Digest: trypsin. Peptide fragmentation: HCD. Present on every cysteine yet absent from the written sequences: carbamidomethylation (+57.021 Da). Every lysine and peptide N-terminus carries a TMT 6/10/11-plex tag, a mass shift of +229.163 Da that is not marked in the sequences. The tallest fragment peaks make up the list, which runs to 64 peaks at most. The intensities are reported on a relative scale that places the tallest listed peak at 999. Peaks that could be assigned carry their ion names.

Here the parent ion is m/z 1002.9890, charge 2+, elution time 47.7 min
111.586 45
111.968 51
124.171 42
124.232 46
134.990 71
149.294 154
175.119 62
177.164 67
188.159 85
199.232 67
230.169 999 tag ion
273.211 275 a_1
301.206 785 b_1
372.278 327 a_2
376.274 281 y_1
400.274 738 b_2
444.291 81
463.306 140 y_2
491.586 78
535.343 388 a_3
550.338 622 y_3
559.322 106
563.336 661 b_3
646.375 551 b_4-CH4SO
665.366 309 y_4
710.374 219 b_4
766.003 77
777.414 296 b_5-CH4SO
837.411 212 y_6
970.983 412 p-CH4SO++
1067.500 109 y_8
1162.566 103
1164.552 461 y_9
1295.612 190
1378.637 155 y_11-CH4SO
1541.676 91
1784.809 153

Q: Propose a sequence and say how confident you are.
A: AVYM[Oxidation]MPTEGDDSSK
Chance of being right: 98%

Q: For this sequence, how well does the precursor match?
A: The error is +2.4 ppm, given a calculated m/z of 1002.9866.

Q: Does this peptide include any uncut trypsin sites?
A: No site was missed.

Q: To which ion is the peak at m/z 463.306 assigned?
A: Peak at m/z 463.306, assigned y_2: the last 2 residues (SK), charge 1+.

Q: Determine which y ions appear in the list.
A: y1, y2, y3, y4, y6, y8 and y9.